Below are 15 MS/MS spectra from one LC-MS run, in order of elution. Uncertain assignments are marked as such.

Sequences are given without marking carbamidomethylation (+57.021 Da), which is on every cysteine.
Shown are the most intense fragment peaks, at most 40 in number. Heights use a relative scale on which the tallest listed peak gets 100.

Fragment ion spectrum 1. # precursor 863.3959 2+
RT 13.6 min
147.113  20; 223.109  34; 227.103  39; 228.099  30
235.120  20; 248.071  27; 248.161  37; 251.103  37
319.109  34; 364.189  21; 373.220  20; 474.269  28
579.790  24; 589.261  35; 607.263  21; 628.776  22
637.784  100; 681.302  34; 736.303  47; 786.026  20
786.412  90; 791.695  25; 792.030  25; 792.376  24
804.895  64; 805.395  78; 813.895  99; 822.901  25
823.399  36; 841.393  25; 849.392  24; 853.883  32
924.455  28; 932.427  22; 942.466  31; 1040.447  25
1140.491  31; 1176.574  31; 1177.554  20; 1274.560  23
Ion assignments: y3 373.220; y4 474.269; y7 786.412; y9 1040.447; y10 2+ 589.261; y11 1274.560; y11 2+ 637.784; y12 2+ 681.302; b2 251.103; b3 364.189; y9-H3PO4 942.466; y11-H3PO4 1176.574; y11-H2O 2+ 628.776; b8-H3PO4 841.393; a2 223.109; prec-H3PO4 2+ 813.895; prec-H2O 2+ 853.883; internal PH 235.120
Best candidate: SYISPHSS[+79.9663]PSQTPTR selected as M+1
Conf.: fair
Competing matches: SYISPHS[+79.9663]SPSQTPTR selected as M+1 - speculative
The peaks do not settle the modification site.

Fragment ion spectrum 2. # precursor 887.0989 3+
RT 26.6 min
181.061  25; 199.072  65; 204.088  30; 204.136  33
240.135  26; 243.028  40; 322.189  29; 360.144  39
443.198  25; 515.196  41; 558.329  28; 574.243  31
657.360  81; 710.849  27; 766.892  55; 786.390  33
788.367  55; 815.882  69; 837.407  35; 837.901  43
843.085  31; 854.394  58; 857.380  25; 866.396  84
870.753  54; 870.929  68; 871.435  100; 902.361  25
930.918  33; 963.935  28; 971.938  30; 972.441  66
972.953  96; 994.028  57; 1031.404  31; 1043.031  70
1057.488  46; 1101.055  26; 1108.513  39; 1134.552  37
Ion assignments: y5 558.329; y19 2+ 1043.031; y23 3+ 843.085; b3 360.144; b5 574.243
Best candidate: MPMVDPEAQAPTKQPPKSS[+79.9663]PNTVK selected as M+1
Conf.: tentative
Competing matches: MPMVDPEAQAPTKQPPKS[+79.9663]SPNTVK selected as M+1 - speculative
The peaks do not settle the modification site.

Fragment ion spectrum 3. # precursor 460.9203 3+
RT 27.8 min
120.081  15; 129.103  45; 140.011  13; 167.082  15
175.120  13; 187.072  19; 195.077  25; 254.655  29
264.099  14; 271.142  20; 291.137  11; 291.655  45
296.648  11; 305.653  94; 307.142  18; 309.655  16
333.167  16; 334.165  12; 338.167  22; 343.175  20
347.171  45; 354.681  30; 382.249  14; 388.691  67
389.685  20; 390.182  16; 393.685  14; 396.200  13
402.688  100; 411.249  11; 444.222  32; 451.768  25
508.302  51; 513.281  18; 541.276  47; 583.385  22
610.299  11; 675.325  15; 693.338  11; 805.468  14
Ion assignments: none made
Best candidate: no confident match

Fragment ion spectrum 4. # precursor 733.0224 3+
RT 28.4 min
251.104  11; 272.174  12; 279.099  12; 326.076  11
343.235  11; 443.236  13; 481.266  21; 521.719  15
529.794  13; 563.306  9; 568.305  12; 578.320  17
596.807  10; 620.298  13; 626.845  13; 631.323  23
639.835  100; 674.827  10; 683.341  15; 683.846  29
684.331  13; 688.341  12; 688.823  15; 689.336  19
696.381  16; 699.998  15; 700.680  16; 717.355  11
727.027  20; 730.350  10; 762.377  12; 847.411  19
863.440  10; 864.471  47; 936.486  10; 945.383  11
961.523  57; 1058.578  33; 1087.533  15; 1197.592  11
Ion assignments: y6 696.381; y8 864.471; y9 961.523; y9 2+ 481.266; y10 1058.578; y10 2+ 529.794; y11 2+ 578.320; y12 2+ 626.845; y19 2+ 936.486; b3 326.076; b10 945.383
Best candidate: S[+79.9663]GTPPPSPSGPPPPPAPQPQAR
Conf.: tentative
Competing matches: SGT[+79.9663]PPPSPSGPPPPPAPQPQAR - tentative; SGTPPPS[+79.9663]PSGPPPPPAPQPQAR - speculative
The peaks do not settle the modification site.

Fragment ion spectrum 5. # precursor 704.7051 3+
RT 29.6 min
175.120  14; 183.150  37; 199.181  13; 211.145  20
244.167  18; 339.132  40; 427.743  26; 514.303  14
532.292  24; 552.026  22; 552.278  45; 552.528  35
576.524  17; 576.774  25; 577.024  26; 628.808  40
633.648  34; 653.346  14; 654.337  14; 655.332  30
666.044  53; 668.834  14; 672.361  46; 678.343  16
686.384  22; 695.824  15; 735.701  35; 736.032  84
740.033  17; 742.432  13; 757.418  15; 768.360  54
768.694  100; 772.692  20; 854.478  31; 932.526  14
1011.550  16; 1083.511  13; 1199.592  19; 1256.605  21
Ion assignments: y4 532.292; y6 742.432; y18 3+ 653.346; b10 932.526
Best candidate: PGPGIKPGEVVATS[+79.9663]PLPCKK
Conf.: tentative
Competing matches: PGPGIKPGEVVAT[+79.9663]SPLPCKK - speculative
The peaks do not settle the modification site.

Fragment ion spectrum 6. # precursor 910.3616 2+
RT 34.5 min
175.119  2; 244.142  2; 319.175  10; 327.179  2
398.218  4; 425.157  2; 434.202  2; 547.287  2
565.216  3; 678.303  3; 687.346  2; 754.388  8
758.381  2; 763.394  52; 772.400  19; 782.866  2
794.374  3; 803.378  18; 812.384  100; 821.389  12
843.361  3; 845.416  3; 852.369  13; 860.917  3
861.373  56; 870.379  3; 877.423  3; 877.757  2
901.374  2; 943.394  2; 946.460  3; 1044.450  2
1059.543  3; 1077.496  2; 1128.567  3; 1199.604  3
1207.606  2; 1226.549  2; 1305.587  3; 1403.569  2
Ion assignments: y1 175.119; y3 319.175; y4 434.202; y5 547.287; y9 943.394; y10 1044.450; b2 244.142; b3 425.157; y7-H3PO4 687.346; y8-H3PO4 758.381; y9-H3PO4 845.416; y10-H3PO4 946.460; y11-H3PO4 1059.543; y12-H3PO4 1226.549; b3-H3PO4 327.179; b4-H3PO4 398.218; b5-H3PO4 565.216; b6-H3PO4 678.303; b13-H3PO4 1403.569; prec-H3PO4 2+ 861.373
Best candidate: SRT[+79.9663]AS[+79.9663]LTSAAS[+79.9663]IDGSR
Conf.: tentative
Competing matches: S[+79.9663]RTAS[+79.9663]LTSAAS[+79.9663]IDGSR - speculative
The peaks do not settle the modification site.

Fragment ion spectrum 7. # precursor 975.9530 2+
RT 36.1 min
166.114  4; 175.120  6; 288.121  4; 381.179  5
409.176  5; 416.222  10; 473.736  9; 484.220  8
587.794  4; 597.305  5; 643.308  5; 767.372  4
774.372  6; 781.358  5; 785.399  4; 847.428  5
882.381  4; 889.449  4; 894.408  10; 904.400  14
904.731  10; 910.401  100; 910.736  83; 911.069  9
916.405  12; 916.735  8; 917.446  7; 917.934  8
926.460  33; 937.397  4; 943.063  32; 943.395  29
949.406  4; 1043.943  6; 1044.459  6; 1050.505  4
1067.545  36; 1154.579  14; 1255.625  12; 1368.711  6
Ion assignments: y1 175.120; y6 774.372; y9 1067.545; y10 1154.579; y11 1255.625; y12 1368.711; y16-H3PO4 2+ 847.428; b6-H3PO4 484.220; b7-H3PO4 597.305; prec-H3PO4 2+ 926.460
Best candidate: SAS[+79.9663]QGALTSPPVSFNNHR selected as M+1
Conf.: tentative
Competing matches: S[+79.9663]ASQGALTSPPVSFNNHR selected as M+1 - speculative
The peaks do not settle the modification site.

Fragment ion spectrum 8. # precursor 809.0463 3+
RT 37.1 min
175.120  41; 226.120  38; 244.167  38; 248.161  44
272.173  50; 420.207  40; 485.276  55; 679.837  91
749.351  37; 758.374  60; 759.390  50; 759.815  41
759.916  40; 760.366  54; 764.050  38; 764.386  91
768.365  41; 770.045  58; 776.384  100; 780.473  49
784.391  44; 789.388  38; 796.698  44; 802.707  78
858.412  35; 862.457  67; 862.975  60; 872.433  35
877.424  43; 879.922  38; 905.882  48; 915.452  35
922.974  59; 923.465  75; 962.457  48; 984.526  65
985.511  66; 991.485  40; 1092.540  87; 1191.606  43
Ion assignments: y4 420.207; y9 991.485; y10 1092.540; y11 1191.606; y16 2+ 862.457; prec-H2O 3+ 802.707
Best candidate: ESTESS[+79.9663]PGKHLVTSEELISEGK selected as M+1
Conf.: speculative
Competing matches: ES[+79.9663]TESSPGKHLVTSEELISEGK selected as M+1 - speculative; ESTES[+79.9663]SPGKHLVTSEELISEGK selected as M+1 - speculative; EST[+79.9663]ESSPGKHLVTSEELISEGK selected as M+1 - speculative
The peaks do not settle the modification site.

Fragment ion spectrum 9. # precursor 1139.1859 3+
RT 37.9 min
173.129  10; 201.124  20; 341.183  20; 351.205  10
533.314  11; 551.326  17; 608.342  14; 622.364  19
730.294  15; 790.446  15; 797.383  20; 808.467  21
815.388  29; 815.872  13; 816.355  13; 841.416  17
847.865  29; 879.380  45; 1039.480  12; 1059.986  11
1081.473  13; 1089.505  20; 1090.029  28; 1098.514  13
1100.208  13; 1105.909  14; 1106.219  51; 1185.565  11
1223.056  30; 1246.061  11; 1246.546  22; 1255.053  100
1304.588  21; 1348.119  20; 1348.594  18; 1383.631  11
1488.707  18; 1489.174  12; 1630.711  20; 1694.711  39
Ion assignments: y7 879.380; y15 1694.711; y15 2+ 847.865; y24 2+ 1255.053; y25 2+ 1304.588; y26 2+ 1348.119; y27 2+ 1383.631; y29 2+ 1488.707; b2 201.124; y7-CH4SO 815.388; y15-CH4SO 1630.711; y24-CH4SO 2+ 1223.056; y24-H2O 2+ 1246.061; y24-NH3 2+ 1246.546; b4-H3PO4 341.183; b6-H3PO4 551.326; b7-H3PO4 622.364; b9-H3PO4 808.467; a2 173.129
Best candidate: TVGT[+79.9663]PIASVPGSTNTGTVPGSEKDSDPM[+15.9949]ETEEK selected as M+1
Conf.: good
Modified residues: phosphorylation on T4 and oxidation on M28 | Chemical formula: C137H225N36O61PS | Order not shown by the fragments: T1-V2, G3-T4, P5-I6, P10-V18, P19-D26, P27-K33

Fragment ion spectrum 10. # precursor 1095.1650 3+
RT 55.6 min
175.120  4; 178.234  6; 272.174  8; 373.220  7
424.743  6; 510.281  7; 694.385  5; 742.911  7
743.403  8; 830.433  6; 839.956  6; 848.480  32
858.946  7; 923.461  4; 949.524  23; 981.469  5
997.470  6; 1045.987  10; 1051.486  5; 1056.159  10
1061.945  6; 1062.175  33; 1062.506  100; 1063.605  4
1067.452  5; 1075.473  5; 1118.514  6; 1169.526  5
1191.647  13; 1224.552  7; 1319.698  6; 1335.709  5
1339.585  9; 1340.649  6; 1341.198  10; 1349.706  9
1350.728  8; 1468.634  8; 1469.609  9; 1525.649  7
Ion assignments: y1 175.120; y2 272.174; y3 373.220; y4 510.281; y7 848.480; y7 2+ 424.743; y8 949.524; y10 1191.647; y11 1319.698; y14 2+ 830.433; y15 2+ 858.946; y16 2+ 923.461; b10-H3PO4 1224.552; b11-H3PO4 1339.585; b12-H3PO4 1468.634; b13-H3PO4 1525.649; b18-H3PO4 2+ 1061.945; prec-H3PO4 3+ 1062.175; prec-H3PO4 3+ M+1 1062.506
Best candidate: YS[+79.9663]EERESTFLDEGPNEQEITPLQHTPR selected as M+1
Conf.: tentative
Competing matches: YSEERES[+79.9663]TFLDEGPNEQEITPLQHTPR selected as M+1 - speculative; YSEEREST[+79.9663]FLDEGPNEQEITPLQHTPR selected as M+1 - speculative
The peaks do not settle the modification site.

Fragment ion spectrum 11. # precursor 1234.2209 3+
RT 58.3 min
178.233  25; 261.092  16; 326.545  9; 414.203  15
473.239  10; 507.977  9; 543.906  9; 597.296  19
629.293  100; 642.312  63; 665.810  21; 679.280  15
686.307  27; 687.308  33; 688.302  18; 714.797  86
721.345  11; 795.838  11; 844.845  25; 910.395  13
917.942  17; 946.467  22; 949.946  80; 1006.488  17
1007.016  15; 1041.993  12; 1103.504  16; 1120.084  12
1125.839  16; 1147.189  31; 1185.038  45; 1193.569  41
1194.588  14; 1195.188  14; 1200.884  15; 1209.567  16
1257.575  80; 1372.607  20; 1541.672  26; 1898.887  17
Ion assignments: y11 1103.504; y13 1257.575; y13 2+ 629.293; y14 1372.607; y19 1898.887; y19 2+ 949.946; y20 2+ 1006.488; y34 3+ 1147.189; b2 261.092; y13-CH4SO 2+ 597.296; y19-CH4SO 2+ 917.942; internal PSTQ 414.203; internal PSTQLD 642.312
Best candidate: MEPPS[+79.9663]PTQEGGPSQNALPSTQLDPGGGLM[+15.9949]AHEGGMK selected as M+1
Conf.: speculative
Competing matches: MEPPS[+79.9663]PTQEGGPSQNALPSTQLDPGGGLMAHEGGM[+15.9949]K selected as M+1 - speculative; MEPPSPTQEGGPS[+79.9663]QNALPSTQLDPGGGLM[+15.9949]AHEGGMK selected as M+1 - speculative
The peaks do not settle the modification site.

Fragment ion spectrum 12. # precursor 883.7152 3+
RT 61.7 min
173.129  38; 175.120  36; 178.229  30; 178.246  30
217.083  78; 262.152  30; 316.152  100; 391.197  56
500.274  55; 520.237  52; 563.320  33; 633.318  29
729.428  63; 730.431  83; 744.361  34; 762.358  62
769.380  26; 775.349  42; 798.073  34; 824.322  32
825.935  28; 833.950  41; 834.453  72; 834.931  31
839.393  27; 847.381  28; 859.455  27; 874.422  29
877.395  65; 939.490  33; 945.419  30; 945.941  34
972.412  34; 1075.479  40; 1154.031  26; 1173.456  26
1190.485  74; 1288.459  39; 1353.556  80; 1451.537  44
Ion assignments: y1 175.120; y2 262.152; y3 391.197; y4 520.237; y5 633.318; y6 762.358; y7 877.395; y10 1288.459; y11 1451.537; y13 2+ 824.322; b2 217.083; b3 316.152; b5 500.274; y6-H2O 744.361; y10-H3PO4 1190.485; y11-H3PO4 1353.556; y13-H3PO4 2+ 775.349
Best candidate: SEVIAVEESGPVYDS[+79.9663]EDELEESR selected as M+1
Conf.: firm
Modified residues: phosphorylation on S15 | Chemical formula: C107H167N26O50P | Order not shown by the fragments: S1-E2, I4-A5, V6-G10, P11-V12, D14-E16

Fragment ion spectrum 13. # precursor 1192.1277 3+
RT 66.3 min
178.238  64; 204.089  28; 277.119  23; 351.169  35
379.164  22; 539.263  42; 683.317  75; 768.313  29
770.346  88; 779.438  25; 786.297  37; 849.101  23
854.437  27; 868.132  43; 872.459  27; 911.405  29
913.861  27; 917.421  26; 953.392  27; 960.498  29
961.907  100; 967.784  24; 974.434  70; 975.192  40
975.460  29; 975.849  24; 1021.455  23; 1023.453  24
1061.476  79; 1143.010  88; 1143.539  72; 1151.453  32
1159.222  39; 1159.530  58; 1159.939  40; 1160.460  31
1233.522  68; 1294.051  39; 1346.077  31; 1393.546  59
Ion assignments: y5 539.263; y7 683.317; y8 770.346; y9 917.421; y10 974.434; y11 1061.476; y13 1233.522; y14 1393.546; y19 2+ 961.907; y22 2+ 1151.453; b4 379.164; b7 786.297; y19-NH3 2+ 953.392; a4 351.169
Best candidate: SSGFYEDPSSTGGPDS[+79.9663]PPSTFCGDSGFSGSGSYGR selected as M+1
Conf.: fair
Competing matches: SSGFYEDPSS[+79.9663]TGGPDSPPSTFCGDSGFSGSGSYGR selected as M+1 - speculative; SSGFYEDPS[+79.9663]STGGPDSPPSTFCGDSGFSGSGSYGR selected as M+1 - speculative
The peaks do not settle the modification site.

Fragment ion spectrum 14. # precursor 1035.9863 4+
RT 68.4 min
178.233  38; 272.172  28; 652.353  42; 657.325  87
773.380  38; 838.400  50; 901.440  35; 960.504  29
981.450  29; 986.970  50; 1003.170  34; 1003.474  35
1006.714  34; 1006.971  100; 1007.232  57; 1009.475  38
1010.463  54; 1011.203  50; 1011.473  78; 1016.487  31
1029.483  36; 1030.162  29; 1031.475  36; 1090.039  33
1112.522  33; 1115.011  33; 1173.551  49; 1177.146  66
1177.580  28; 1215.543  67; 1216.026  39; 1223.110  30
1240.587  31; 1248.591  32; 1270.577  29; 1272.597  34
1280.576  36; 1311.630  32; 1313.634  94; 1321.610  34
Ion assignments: y7 773.380; y8 901.440; y12 1313.634; y12 2+ 657.325; y10-NH3 1112.522; b12-NH3 1173.551
Best candidate: QSPDHPTLGASVLHITENGPTEVDY[+79.9663]SPSDIQDSSLSHK selected as M+2
Conf.: speculative
Competing matches: QSPDHPTLGASVLHITENGPTEVDYS[+79.9663]PSDIQDSSLSHK selected as M+2 - speculative; QS[+79.9663]PDHPTLGASVLHITENGPTEVDYSPSDIQDSSLSHK selected as M+2 - speculative; QSPDHPTLGASVLHITEN[+0.9840]GPTEVDY[+79.9663]SPSDIQDSSLSHK selected as M+1 - speculative

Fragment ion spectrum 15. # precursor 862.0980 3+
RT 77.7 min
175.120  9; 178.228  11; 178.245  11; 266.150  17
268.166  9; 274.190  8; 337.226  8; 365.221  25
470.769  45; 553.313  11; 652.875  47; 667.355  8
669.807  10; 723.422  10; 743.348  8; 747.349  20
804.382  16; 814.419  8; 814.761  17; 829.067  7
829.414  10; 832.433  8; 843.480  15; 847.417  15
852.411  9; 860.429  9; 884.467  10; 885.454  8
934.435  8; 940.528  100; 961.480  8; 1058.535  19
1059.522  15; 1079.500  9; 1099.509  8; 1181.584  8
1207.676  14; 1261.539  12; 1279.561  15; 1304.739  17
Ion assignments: y1 175.120; y2 274.190; y7 843.480; y8 940.528; y8 2+ 470.769; y11 1207.676; y12 1304.739; y12 2+ 652.875; b13 1279.561; b8-H3PO4 743.348; b13-H3PO4 1181.584; b13-H2O 1261.539; internal APP 266.150; internal PAV 268.166; internal PPAV 365.221
Best candidate: S[+79.9663]VATGPM[+15.9949]TPQAAAPPAVPPVFPEVR selected as M+1
Conf.: speculative
Competing matches: SVATGPM[+15.9949]T[+79.9663]PQAAAPPAVPPVFPEVR selected as M+1 - speculative; SVAT[+79.9663]GPM[+15.9949]TPQAAAPPAVPPVFPEVR selected as M+1 - speculative
The peaks do not settle the modification site.

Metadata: Source species: Mus musculus. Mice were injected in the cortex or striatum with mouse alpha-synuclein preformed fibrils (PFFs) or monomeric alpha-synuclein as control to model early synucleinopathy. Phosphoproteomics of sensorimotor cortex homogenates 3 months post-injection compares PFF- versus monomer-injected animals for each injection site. Sample details: strain: C57; material: sensorimotor cortex homogenate; treatment: alpha-synuclein preformed fibrils; time: 3 months post-injection; extract: phosphopeptide enrichment (PolyMAC). The digestion used trypsin. For these measurements the instrument was Orbitrap Fusion Lumos and fragmentation was done by HCD.